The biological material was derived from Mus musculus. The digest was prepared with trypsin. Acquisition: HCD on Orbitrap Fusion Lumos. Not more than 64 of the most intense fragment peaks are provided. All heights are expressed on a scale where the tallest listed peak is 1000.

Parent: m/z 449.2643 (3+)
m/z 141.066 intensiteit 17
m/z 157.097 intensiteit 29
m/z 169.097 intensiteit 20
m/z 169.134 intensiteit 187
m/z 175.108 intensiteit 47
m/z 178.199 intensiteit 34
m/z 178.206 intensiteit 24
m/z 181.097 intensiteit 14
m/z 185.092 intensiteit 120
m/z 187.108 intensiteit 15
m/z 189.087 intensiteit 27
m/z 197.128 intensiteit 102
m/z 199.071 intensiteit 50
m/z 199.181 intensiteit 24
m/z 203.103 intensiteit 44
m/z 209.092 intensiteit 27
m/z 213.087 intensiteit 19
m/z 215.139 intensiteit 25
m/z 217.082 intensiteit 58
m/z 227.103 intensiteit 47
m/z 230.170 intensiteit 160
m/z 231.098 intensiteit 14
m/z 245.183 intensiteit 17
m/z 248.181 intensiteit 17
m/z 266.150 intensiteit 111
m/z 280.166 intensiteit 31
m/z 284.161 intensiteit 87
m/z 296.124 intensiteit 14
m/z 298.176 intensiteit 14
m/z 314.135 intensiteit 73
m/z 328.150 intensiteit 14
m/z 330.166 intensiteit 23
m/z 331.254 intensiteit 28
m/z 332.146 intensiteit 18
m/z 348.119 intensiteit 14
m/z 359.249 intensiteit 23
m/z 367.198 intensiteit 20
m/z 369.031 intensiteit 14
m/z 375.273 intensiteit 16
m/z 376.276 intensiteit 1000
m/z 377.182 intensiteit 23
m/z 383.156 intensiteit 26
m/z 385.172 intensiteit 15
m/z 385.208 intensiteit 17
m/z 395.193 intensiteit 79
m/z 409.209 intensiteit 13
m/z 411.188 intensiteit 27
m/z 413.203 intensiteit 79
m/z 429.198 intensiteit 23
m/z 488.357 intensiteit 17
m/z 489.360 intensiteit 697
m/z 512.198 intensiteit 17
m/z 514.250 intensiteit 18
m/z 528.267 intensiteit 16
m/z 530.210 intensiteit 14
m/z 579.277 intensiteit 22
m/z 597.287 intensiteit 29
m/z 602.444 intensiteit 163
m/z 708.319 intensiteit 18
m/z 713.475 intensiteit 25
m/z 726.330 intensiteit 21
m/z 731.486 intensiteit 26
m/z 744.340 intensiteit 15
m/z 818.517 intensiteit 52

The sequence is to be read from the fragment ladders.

The precursor ion (m/z 449.2643, charge 3+) has a neutral mass of 1344.771 Da.

Reading from the C-terminal end, the y series starts at water plus a proton (19.018):
y1 376.276: +357.258 = K(+229.16)
y2 489.360: +113.084 = L/I
y3 602.444: +113.084 = L/I
y4 731.486: +129.042 = E
y5 818.517: +87.031 = S
From the last y ion up to MH+: 527.26 = an unassigned stretch

b ladder, starting at 1.007 for a proton, read from the N-terminus:
b2 203.103: +202.096 = tentatively A + M, or T + T, order unknown
b3 332.146: +129.043 = E
b4 429.198: +97.052 = P
b5 528.267: +99.069 = V
b7 744.340: +216.073 = tentatively D + T, or E + S, order unknown
MH+ - H2O - last b ion: 583.43 = an unassigned stretch

These steps get as far as [202.096]EPVSELLK(tmt), leaving the gaps open. Read L as L or I.

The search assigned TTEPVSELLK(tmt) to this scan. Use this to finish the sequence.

- TT: calculated 202.095, observed 202.096
Peptide mass: 1344.770 Da (calculated).

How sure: high, 99%
Peak identities: 376.28 y(1); 489.36 y(2); 245.18 y(2)²⁺; 602.44 y(3); 731.49 y(4); 818.52 y(5); 203.10 b(2); 332.15 b(3); 429.20 b(4); 528.27 b(5); 744.34 b(7); 359.25 y(1)-NH3; 713.48 y(4)-H2O; 185.09 b(2)-H2O; 314.14 b(3)-H2O; 411.19 b(4)-H2O; 597.29 b(6)-H2O; 726.33 b(7)-H2O; 175.11 a(2); 169.10 int VS-H2O; 169.13 int PV-CO; 187.11 int VS; 189.09 int SE-CO; 197.13 int PV; 199.07 int SE-H2O; 209.09 int EP-H2O; 213.09 int TE-H2O; 217.08 int SE; 227.10 int EP; 231.10 int TE; 266.15 int PVS-H2O; 284.16 int PVS; 328.15 int TEP; 330.17 int SEL; 413.20 int EPVS; 230.17 tag ion